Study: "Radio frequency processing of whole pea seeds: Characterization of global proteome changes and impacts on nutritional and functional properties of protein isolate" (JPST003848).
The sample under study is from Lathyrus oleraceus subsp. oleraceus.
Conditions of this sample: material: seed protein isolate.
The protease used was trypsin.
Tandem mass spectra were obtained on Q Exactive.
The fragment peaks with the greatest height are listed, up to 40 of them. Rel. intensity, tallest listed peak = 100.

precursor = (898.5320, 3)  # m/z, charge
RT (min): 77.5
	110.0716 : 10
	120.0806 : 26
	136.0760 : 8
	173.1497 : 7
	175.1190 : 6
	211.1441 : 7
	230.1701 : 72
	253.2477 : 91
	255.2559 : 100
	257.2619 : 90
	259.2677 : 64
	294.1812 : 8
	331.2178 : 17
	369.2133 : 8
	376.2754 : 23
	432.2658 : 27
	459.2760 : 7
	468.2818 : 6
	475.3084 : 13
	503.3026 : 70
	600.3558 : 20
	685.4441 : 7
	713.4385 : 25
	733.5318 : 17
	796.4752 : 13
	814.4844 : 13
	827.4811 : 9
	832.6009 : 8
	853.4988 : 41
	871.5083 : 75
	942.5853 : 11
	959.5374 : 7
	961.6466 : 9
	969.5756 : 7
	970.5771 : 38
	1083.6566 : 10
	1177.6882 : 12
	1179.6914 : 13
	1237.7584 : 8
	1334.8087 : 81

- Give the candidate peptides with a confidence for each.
  [TMT6plex]-TTAPLTGVIFEPFEEVK[TMT6plex]K[TMT6plex]
Confidence in the match: very high
Other candidates: none found

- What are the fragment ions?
  1334.8087,y7
871.5083,b7
230.1701,tag ion
503.3026,b3
853.4988,b7-H2O
970.5771,b8
432.2658,b2
120.0806,imm(F)
713.4385,b5
376.2754,y1
600.3558,b4
331.2178,b1
733.5318,y2
814.4844,b6
475.3084,a3
796.4752,b6-H2O
942.5853,a8
1083.6566,b9
961.6466,y4
1237.7584,y6
832.6009,y3
369.2133,internal PLTG
211.1441,internal PL
959.5374,internal PFEEVK[TMT6plex]
685.4441,a5
468.2818,internal PLTGV

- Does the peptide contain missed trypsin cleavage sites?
  After K17; 1 in total.

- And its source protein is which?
  Ferritin-1, chloroplastic (P19975, Pisum sativum), residues 48 to 65 (other genes whose proteins hold it: 1).

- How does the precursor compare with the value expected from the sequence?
  The m/z calculates to 898.5293, so the error is +3.0 ppm.